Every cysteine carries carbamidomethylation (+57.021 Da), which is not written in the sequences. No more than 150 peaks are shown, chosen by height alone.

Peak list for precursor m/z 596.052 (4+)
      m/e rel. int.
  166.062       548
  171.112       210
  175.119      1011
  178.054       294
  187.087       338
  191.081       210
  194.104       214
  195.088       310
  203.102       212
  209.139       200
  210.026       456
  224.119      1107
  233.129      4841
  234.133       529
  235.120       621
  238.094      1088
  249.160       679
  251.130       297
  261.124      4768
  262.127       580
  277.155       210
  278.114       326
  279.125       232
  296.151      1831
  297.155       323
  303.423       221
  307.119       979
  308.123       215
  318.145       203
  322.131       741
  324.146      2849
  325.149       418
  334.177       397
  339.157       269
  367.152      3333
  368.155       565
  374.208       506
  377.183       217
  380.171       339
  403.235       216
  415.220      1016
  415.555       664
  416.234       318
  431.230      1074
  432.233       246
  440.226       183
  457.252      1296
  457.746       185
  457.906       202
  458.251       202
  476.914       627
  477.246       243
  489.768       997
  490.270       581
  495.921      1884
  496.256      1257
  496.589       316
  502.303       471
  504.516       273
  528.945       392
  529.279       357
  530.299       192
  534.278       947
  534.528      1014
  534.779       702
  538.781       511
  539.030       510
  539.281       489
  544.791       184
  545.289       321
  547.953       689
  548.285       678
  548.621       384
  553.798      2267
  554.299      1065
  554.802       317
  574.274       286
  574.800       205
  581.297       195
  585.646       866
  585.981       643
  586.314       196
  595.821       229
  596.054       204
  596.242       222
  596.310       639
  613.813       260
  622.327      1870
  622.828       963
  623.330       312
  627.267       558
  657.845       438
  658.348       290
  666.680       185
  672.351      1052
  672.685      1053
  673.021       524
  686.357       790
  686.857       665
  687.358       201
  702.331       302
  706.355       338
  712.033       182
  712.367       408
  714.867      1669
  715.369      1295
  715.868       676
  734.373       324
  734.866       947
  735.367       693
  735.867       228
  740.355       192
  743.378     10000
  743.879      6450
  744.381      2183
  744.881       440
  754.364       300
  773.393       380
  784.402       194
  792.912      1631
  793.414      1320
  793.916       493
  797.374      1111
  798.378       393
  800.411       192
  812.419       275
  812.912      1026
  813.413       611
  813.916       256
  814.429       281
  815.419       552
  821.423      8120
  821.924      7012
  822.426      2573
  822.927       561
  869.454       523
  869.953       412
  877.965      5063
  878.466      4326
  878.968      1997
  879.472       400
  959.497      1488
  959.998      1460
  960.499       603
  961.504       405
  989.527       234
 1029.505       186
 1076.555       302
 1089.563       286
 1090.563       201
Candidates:
  [Carbamyl]-WHPYIGVGGGAHQFAFRPGGAR - 0.80
Measured neutral mass: 2380.179 Da
Fragment ions: internal IG = 171.112 | y1 = 175.119 | internal PY-CO = 233.129 | internal PY-CO isotope = 234.133 | internal HP = 235.120 | internal YI-CO = 249.160 | internal PY = 261.124 | internal PY isotope = 262.127 | internal YI = 277.155 | internal YIG = 334.177 | a2 = 339.157 | b2 = 367.152 | b2 isotope = 368.155 | internal PYI = 374.208 | y11^3 = 415.220 | y11^3 isotope = 415.555 | y8^2 = 416.234 | internal PYIG = 431.230 | internal PYIG isotope = 432.233 | y5-NH3 = 440.226 | y5 = 457.252 | y13^3 = 457.906 | internal FRPG = 458.251 | y14^3 = 476.914 | y14^3 isotope = 477.246 | y9^2 = 489.768 | y9^2 isotope = 490.270 | y15^3 = 495.921 | y15^3 isotope = 496.256 | y15^3 2nd isotope = 496.589 | y20^4 = 504.516 | y16^3 = 528.945 | y16^3 isotope = 529.279 | internal PYIGV = 530.299 | y21^4 = 538.781 | y21^4 isotope = 539.030 | y21^4 2nd isotope = 539.281 | y10-NH3^2 = 545.289 | y17^3 = 547.953 | y17^3 isotope = 548.285 | y17^3 2nd isotope = 548.621 | y10^2 = 553.798 | y10^2 isotope = 554.299 | y10^2 2nd isotope = 554.802 | y18^3 = 585.646 | y18^3 isotope = 585.981 | y18^3 2nd isotope = 586.314 | prec^4 = 596.054 | y11-NH3^2 = 613.813 | y11^2 = 622.327 | y11^2 isotope = 622.828 | y11^2 2nd isotope = 623.330 | b4 = 627.267 | y12^2 = 657.845 | y12^2 isotope = 658.348 | y20^3 = 672.351 | y20^3 isotope = 672.685 | y20^3 2nd isotope = 673.021 | y13^2 = 686.357 | y13^2 isotope = 686.857 | y13^2 2nd isotope = 687.358 | b13^2 = 702.331 | y14-NH3^2 = 706.355 | y14^2 = 714.867 | y14^2 isotope = 715.369 | y14^2 2nd isotope = 715.868 | y15-NH3^2 = 734.866 | y15-NH3^2 isotope = 735.367 | y15-NH3^2 2nd isotope = 735.867 | b5 = 740.355 | y15^2 = 743.378 | y15^2 isotope = 743.879 | y15^2 2nd isotope = 744.381 | y15^2 3rd isotope = 744.881 | y16-NH3^2 = 784.402 | y16^2 = 792.912 | y16^2 isotope = 793.414 | y16^2 2nd isotope = 793.916 | b6 = 797.374 | b6 isotope = 798.378 | y17-NH3^2 = 812.912 | y17-NH3^2 isotope = 813.413 | y17-NH3^2 2nd isotope = 813.916 | y8-NH3 = 814.429 | y17^2 = 821.423 | y17^2 isotope = 821.924 | y17^2 2nd isotope = 822.426 | y17^2 3rd isotope = 822.927 | y18-NH3^2 = 869.454 | y18-NH3^2 isotope = 869.953 | y18^2 = 877.965 | y18^2 isotope = 878.466 | y18^2 2nd isotope = 878.968 | y18^2 3rd isotope = 879.472 | y19^2 = 959.497 | y19^2 isotope = 959.998 | y19^2 2nd isotope = 960.499 | y21^2 = 1076.555 | y10-NH3 = 1089.563 | y10-NH3 isotope = 1090.563

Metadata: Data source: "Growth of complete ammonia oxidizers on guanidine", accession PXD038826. Sample organism: Candidatus Nitrospira inopinata. The digesting enzyme was trypsin. The mass spectrometer used was Q Exactive HF, with HCD as the fragmentation method.